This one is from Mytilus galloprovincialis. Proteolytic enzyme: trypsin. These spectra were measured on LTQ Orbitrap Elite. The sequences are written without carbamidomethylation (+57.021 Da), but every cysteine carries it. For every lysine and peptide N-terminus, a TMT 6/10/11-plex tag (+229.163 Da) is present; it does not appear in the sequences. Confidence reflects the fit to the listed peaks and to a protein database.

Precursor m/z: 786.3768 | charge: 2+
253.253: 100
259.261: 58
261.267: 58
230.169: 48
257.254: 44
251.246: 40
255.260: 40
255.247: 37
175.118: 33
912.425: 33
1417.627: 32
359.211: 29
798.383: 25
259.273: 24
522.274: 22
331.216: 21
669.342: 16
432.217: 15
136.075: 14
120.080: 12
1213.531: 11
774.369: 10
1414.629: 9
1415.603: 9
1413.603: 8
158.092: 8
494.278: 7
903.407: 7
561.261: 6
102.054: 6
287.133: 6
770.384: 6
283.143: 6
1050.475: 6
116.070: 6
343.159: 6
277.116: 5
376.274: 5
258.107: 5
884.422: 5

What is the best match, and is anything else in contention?
EYFENVEQER (firm, 99%)

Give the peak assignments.
y(1) at 175.12; y(3) at 432.22; y(4) at 561.26; y(6) at 774.37; y(7) at 903.41; y(8) at 1050.48; y(9) at 1213.53; b(1) at 359.21; b(2) at 522.27; b(3) at 669.34; b(4) at 798.38; b(5) at 912.43; y(1)-17 at 158.09; y(2)-17 at 287.13; a(1) at 331.22; a(2) at 494.28; a(4) at 770.38; internal ENV at 343.16; immonium E at 102.05; immonium F at 120.08; immonium Y at 136.08; tag ion at 230.17

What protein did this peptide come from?
Dynein heavy chain, axonemal (MGAL_10B085379, A0A8B6GIW3), residues 779 to 788; the same sequence is also encoded elsewhere (other genes: 3).

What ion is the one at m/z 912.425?
m/z 912.425, ion b(5), the first 5 residues (EYFEN), charge 1+.

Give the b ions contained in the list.
b1, b2, b3, b4 and b5.

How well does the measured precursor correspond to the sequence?
theoretical_mz=786.3806; error=-4.8 ppm.